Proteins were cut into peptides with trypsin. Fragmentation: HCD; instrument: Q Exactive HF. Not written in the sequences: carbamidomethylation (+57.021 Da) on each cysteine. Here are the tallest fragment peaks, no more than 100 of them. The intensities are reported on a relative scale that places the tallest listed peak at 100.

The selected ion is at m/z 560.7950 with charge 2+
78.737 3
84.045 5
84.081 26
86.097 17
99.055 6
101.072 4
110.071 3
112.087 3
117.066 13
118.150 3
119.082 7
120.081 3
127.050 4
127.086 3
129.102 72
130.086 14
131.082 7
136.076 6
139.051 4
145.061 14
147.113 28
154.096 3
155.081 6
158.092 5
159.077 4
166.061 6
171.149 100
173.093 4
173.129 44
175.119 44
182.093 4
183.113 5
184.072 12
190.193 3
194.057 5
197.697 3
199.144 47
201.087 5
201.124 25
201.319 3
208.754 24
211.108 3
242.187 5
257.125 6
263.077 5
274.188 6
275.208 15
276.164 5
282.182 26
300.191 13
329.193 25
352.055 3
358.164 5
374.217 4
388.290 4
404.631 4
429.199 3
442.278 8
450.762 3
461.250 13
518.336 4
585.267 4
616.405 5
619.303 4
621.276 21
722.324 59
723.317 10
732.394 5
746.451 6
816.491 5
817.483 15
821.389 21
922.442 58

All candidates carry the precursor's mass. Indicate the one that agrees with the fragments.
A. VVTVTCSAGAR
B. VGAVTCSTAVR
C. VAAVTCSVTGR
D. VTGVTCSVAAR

A, i.e. VVTVTCSAGAR.

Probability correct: 0.99
Assigned peaks:
m/z 171.149: a2
m/z 722.324: y7
m/z 922.442: y9
m/z 199.144: b2
m/z 175.119: y1
m/z 173.129: internal-VT-28
m/z 282.182: b3-18
m/z 201.124: internal-VT
m/z 821.389: y8
m/z 621.276: y6
m/z 461.250: y5
m/z 300.191: b3
m/z 131.082: internal-SA-28
m/z 183.113: internal-VT-18
m/z 158.092: y1-17
m/z 159.077: internal-SA
m/z 374.217: y4
m/z 112.087: immonium R-17